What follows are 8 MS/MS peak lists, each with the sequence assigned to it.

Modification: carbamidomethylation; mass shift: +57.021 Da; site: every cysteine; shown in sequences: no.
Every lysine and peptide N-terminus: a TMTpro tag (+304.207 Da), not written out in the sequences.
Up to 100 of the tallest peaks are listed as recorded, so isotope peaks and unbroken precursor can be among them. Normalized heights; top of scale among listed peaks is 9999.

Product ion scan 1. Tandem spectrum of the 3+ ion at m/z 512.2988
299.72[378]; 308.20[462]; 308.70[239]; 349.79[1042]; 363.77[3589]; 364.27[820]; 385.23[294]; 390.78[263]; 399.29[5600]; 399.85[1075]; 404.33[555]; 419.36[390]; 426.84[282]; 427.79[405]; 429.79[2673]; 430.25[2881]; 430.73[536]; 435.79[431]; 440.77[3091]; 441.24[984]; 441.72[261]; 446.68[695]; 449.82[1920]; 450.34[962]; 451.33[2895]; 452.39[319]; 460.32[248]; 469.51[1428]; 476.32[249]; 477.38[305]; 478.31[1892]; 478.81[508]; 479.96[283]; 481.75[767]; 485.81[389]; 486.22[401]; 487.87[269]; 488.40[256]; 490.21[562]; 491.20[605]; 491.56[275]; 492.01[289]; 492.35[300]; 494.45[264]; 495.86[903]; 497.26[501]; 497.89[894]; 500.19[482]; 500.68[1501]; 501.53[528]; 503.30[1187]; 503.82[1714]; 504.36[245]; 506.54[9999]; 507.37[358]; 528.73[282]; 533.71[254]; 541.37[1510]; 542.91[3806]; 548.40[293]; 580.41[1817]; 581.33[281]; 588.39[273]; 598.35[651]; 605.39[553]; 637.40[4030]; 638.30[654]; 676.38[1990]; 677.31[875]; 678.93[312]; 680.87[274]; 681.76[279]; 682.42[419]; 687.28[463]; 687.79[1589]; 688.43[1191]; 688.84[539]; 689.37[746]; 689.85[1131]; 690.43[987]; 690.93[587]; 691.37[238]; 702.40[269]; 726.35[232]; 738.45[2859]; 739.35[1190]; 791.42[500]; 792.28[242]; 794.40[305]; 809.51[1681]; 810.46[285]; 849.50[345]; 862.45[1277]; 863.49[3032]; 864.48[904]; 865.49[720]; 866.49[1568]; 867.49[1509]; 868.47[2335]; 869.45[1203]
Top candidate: VHGQATGEK, probability 99%
Calculated mass: 1533.8760 Da
Fragment ions: 363.77 b4(2+), 399.29 b5(2+), 404.33 b1, 440.77 b6-H2O(2+), 449.82 b6(2+), 451.33 y1, 452.39 y1 M+1, 469.51 y6(2+) or b7-H2O(2+), 478.31 b7(2+), 497.89 y7(2+), 506.54 precursor-H2O(3+), 541.37 b2, 542.91 b8(2+), 580.41 y2, 581.33 y2 M+1, 598.35 b3, 637.40 y3, 638.30 y3 M+1, 726.35 b4, 738.45 y4, 739.35 y4 M+1, 809.51 y5, 810.46 y5 M+1

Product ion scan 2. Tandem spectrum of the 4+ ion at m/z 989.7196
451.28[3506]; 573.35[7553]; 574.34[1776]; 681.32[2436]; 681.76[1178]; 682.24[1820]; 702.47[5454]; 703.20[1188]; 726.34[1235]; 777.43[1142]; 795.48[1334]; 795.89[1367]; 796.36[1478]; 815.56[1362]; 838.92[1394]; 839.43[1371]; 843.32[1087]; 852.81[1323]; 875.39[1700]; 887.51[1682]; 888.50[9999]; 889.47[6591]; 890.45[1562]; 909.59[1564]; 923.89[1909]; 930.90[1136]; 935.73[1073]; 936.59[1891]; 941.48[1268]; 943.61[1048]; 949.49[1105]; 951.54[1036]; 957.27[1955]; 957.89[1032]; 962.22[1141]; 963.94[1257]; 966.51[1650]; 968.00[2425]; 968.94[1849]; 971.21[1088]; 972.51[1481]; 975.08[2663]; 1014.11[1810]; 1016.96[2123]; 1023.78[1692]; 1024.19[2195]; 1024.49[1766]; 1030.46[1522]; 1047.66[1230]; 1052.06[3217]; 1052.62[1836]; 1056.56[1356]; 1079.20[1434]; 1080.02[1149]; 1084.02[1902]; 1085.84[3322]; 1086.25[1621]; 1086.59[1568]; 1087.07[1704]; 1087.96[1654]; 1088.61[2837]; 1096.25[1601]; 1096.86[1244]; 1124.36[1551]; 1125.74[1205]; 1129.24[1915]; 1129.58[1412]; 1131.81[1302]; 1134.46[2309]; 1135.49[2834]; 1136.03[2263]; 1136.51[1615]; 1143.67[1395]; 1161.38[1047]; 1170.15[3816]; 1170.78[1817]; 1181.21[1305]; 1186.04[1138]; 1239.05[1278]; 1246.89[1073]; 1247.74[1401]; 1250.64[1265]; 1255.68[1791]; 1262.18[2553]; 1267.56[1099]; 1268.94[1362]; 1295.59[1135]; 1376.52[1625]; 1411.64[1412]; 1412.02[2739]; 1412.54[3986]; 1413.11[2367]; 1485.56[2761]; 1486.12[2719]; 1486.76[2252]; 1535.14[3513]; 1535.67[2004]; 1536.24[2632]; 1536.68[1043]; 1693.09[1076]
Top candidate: HAQGGTWYGVDINNEDIADNFEAFVWEPAMVR, probability 90%
Calculated mass: 3954.8596 Da
Fragment ions: 573.35 y5, 574.34 y5 M+1, 681.32 b4-NH3 or b10(2+), 702.47 y6, 795.48 b12(2+), 839.43 b6-NH3, 888.50 y7, 889.47 y7 M+1, 909.59 b14(2+), 1024.49 b7-H2O, 1134.46 y9, 1181.21 b19(2+), 1376.52 y24(2+) or b22(2+), 1412.02 b23(2+), 1535.14 b25(2+)

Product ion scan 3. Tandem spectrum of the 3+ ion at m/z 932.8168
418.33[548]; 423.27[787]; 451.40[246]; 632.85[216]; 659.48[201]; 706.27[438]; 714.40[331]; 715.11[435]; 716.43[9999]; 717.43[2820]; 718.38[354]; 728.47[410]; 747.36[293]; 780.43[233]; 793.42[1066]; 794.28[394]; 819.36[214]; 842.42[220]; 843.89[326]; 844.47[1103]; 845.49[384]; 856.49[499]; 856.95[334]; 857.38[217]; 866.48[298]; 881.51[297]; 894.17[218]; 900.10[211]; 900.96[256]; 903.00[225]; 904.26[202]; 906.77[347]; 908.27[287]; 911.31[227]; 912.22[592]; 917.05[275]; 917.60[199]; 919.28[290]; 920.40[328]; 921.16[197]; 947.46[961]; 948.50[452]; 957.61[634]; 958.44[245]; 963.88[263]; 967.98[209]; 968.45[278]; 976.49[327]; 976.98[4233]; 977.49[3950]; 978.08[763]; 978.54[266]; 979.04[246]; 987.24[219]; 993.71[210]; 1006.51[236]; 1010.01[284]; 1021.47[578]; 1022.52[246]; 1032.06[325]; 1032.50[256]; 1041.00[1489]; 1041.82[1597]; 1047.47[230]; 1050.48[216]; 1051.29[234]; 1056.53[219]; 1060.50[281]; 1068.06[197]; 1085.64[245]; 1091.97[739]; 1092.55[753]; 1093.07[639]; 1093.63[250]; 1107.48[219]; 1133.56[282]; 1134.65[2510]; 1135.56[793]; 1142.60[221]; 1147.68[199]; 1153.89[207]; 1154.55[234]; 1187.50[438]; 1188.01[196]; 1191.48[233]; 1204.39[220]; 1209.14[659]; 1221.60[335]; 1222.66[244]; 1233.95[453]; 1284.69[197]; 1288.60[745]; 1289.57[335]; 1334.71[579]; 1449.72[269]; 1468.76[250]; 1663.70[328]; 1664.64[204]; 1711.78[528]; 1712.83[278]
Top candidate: LSCQPMLSLDDFQLQPPVTFR, probability 99%
Calculated mass: 2795.4311 Da
Fragment ions: 418.33 b1, 423.27 y3, 716.43 y6, 717.43 y6 M+1, 793.42 b4, 794.28 b4 M+1, 844.47 y7, 845.49 y7 M+1, 957.61 y8, 958.44 y8 M+1, 976.98 b14(2+), 1021.47 b6, 1022.52 b6 M+1, 1041.00 b15(2+), 1085.64 y9, 1134.65 b7, 1135.56 b7 M+1, 1221.60 b8, 1222.66 b8 M+1, 1334.71 b9, 1449.72 b10, 1711.78 b12, 1712.83 b12 M+1

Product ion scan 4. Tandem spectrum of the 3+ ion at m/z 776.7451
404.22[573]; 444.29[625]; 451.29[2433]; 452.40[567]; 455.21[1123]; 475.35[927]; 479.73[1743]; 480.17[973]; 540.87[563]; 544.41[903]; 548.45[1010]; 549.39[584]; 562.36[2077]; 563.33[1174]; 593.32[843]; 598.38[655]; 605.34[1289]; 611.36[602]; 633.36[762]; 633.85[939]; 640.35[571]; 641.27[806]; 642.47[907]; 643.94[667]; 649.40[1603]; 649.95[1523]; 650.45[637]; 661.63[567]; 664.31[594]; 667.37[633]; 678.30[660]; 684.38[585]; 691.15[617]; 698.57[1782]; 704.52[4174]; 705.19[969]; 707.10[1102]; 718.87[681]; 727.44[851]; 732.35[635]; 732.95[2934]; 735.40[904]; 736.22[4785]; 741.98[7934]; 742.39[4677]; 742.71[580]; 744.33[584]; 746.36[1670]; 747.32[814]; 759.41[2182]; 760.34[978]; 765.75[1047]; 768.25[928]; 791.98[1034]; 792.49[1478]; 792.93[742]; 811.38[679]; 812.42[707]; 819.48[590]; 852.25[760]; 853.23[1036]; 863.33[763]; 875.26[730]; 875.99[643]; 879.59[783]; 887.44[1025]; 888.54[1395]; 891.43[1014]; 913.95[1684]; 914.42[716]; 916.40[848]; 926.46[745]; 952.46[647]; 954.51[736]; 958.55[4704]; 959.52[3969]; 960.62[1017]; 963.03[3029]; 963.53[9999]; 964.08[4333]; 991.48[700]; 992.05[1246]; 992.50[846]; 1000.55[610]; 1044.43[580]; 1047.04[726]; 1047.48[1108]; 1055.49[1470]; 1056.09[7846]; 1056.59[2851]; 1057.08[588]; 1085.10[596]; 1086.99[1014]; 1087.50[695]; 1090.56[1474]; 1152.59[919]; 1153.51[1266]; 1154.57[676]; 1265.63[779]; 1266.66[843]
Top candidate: GLSPLDAPELDGLDQVGQIS, probability 90%
Calculated mass: 2327.2181 Da
Fragment ions: 404.22 y4, 475.35 b2, 562.36 b3, 649.40 b10(2+), 707.10 b11(2+), 735.40 b12(2+), 746.36 y7, 747.32 y7 M+1, 791.98 b13(2+), 887.44 b6, 913.95 b15(2+), 916.40 y9, 958.55 b7, 963.03 b16(2+), 991.48 b17(2+), 1055.49 b18(2+) or b8

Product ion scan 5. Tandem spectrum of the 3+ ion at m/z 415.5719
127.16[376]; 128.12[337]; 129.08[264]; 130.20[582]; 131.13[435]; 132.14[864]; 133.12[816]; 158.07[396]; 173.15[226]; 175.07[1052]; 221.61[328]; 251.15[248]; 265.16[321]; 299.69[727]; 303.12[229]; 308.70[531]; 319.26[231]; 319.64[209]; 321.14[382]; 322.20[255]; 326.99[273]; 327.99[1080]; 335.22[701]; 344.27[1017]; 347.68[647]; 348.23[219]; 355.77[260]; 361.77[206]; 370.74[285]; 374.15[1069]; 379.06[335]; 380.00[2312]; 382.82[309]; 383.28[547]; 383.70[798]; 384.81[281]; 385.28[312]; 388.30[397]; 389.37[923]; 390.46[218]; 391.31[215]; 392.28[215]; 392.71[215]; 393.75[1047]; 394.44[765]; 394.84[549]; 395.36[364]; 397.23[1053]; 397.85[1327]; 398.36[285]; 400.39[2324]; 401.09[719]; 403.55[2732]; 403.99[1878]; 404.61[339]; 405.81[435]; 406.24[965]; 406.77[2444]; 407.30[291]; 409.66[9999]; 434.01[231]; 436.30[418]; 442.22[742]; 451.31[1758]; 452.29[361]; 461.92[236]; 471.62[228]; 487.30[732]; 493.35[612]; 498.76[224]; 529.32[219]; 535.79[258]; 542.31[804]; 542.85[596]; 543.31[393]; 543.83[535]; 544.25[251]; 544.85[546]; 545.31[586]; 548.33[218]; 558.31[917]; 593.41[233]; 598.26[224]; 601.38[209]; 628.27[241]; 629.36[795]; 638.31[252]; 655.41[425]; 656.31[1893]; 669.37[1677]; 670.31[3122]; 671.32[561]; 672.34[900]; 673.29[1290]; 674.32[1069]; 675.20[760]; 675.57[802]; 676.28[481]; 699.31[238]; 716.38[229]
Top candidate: HSSAALAQR, probability 99%
Calculated mass: 1243.6958 Da
Fragment ions: 175.07 y1, 303.12 y2, 344.27 b4(2+), 374.15 y3, 380.00 b5(2+), 409.66 precursor-H2O(3+), 442.22 b1, 487.30 y4, 529.32 b2, 558.31 y5, 629.36 y6, 669.37 b4-H2O, 716.38 y7

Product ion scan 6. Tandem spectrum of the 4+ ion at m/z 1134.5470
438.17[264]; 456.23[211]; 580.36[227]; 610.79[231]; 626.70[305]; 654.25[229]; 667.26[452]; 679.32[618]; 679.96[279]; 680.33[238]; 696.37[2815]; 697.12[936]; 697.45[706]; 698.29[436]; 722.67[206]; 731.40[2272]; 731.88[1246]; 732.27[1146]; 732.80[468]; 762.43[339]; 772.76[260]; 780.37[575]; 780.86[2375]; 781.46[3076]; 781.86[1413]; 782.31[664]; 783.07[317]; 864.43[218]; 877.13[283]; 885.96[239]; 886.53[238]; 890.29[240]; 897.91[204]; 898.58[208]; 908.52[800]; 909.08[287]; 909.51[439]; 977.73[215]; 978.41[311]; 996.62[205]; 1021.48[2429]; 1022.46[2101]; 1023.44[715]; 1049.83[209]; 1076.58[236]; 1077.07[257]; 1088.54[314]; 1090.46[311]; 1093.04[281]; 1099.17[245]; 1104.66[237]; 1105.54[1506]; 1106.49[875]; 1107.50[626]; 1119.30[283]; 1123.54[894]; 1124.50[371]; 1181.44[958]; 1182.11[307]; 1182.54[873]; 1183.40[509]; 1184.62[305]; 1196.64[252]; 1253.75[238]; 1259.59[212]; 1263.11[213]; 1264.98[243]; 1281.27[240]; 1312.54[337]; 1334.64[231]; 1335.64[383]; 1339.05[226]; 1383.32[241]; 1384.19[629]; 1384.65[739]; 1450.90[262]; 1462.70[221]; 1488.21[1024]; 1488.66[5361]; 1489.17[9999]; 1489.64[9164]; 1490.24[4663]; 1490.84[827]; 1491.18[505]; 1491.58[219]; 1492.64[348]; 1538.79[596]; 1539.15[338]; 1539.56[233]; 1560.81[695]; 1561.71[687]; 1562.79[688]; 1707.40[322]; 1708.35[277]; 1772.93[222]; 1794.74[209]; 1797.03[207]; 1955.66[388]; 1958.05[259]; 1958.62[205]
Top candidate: CDVTQSQPLGAVPLPPADCVLSTLCLDAACPDLPTYCR, probability 90%
Calculated mass: 4534.1635 Da
Fragment ions: 580.36 b2, 696.37 y5, 731.40 b11(2+), 762.43 b4-H2O, 780.37 b4, 780.86 b12(2+), 908.52 b5, 1021.48 y8, 1105.54 b7-H2O, 1123.54 b7, 1124.50 b7 M+1, 1181.44 y9, 1334.64 y23(2+), 1383.32 y24(2+), 1488.66 y26(2+), 1560.81 b12, 1561.71 b12 M+1

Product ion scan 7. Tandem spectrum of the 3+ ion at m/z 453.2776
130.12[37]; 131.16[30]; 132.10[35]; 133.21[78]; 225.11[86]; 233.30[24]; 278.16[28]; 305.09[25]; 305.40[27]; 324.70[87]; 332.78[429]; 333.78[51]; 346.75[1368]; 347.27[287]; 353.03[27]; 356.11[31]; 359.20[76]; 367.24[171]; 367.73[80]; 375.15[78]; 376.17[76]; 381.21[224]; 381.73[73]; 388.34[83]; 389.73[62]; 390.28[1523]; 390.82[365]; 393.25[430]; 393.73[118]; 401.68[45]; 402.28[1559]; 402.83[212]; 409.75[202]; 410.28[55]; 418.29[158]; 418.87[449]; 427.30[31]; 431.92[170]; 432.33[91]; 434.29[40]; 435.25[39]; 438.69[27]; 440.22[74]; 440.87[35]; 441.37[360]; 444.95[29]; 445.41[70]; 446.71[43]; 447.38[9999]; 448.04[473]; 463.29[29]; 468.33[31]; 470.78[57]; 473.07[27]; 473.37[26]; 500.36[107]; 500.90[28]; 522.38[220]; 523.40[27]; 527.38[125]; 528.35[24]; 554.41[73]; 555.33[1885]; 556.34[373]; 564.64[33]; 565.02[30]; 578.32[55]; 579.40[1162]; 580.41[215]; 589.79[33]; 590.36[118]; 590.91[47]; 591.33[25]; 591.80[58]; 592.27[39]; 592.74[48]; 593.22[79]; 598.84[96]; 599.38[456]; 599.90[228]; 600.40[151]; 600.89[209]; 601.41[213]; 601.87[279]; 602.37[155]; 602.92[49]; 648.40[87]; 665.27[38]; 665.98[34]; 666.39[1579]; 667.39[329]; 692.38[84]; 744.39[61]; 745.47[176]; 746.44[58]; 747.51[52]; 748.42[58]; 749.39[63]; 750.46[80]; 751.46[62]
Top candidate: IHHSGAK, probability 99%
Calculated mass: 1356.8123 Da
Fragment ions: 346.75 b3(2+), 381.21 b4-H2O(2+), 390.28 b4(2+) or a1, 393.25 y5-H2O(2+), 402.28 y5(2+), 409.75 b5-H2O(2+), 418.87 b5(2+), 447.38 precursor-H2O(3+), 522.38 y2, 523.40 y2 M+1, 555.33 b2, 556.34 b2 M+1, 579.40 y3, 580.41 y3 M+1, 666.39 y4, 667.39 y4 M+1

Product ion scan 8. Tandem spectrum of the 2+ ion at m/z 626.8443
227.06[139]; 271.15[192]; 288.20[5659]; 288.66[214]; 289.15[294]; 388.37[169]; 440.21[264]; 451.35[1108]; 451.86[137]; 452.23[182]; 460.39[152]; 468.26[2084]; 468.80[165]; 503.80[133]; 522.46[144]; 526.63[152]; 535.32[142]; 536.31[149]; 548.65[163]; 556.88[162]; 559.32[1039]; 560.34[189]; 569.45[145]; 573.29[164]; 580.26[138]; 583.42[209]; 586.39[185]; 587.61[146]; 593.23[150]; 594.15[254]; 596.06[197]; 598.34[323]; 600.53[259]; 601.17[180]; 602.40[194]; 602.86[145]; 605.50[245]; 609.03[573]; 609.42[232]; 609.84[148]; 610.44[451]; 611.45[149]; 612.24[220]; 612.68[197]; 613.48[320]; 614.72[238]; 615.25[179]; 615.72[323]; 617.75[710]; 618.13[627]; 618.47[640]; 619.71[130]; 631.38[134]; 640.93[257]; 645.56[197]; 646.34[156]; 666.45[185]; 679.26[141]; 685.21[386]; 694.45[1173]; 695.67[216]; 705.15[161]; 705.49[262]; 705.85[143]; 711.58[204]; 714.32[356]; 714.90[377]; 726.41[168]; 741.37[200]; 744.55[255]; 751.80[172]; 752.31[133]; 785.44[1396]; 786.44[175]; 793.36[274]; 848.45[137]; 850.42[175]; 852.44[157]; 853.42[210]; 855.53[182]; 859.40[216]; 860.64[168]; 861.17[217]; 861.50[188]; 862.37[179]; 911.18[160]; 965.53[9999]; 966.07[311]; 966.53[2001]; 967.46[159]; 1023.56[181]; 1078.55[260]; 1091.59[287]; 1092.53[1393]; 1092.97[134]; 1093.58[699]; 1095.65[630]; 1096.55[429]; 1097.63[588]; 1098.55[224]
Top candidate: YPEVGDLR, probability 95%
Calculated mass: 1251.6784 Da
Fragment ions: 288.20 y2, 440.21 a1, 468.26 b1, 559.32 y5, 560.34 y5 M+1, 694.45 b3, 785.44 y7, 786.44 y7 M+1, 793.36 b4, 965.53 b6, 1078.55 b7

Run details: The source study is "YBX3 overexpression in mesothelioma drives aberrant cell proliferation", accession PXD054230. This one is from Homo sapiens. The peptides come from proteins digested with trypsin. The peptide ions were fragmented by CID; the mass spectrometer was Orbitrap Fusion Lumos. Fragment m/z values are accurate only to about 0.5.